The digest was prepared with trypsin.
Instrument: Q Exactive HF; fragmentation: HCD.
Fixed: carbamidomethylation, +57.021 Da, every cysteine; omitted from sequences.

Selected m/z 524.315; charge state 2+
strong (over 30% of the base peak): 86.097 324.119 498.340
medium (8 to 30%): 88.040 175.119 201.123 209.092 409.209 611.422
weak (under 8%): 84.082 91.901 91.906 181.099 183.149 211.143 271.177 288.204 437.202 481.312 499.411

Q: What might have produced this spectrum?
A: [-17.0265]-QPDLIPLLR, confident

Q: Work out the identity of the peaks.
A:
imm L/I: 86.097
imm D: 88.040
y1: 175.119
a2: 181.099
internal IP-CO: 183.149
b2: 209.092
internal IP: 211.143
y2-NH3: 271.177
y2: 288.204
b3: 324.119
a4: 409.209
b4: 437.202
y4-NH3: 481.312
y4: 498.340
y5: 611.422